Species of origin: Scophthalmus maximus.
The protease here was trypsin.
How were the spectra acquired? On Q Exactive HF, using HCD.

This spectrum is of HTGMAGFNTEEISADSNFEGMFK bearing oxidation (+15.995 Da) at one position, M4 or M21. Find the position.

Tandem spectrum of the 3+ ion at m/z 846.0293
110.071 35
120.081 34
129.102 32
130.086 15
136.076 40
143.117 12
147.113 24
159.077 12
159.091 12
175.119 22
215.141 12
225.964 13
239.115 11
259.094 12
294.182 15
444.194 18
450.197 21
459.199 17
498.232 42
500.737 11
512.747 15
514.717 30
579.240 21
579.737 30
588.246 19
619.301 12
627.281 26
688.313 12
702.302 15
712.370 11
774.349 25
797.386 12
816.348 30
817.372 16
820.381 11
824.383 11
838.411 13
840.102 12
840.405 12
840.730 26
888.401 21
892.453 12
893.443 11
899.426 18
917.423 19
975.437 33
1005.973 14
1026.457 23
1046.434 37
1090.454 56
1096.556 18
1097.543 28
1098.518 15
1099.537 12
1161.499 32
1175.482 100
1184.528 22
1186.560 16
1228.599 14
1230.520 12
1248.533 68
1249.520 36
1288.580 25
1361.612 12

The site of modification is M21; the peptide is HTGMAGFNTEEISADSNFEGM(ox)FK. With the modification on M21 there is a fit to y9 at 1090.454, b11 at 1175.482 and y11 at 1248.533; with it on M4 there is not.

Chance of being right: 99%
Peak assignments:
110.071	imm H
120.081	imm F
129.102	y1-H2O
130.086	y1-NH3
147.113	y1
159.077	int(TG)
239.115	b2
259.094	int(EE)
294.182	y2
450.197	b9-H2O++
459.199	b9++
498.232	y4
514.717	b10-H2O++
579.240	b11-H2O++
579.737	b11-NH3++
588.246	b11++
627.281	y5
688.313	b13++
702.302	b7
774.349	y6
816.348	b8
888.401	y7
975.437	y8
1026.457	y9-CH4SO
1046.434	b10
1090.454	y9
1161.499	y10
1175.482	b11
1184.528	y11-CH4SO
1230.520	y11-H2O
1248.533	y11
1288.580	b12
1361.612	y12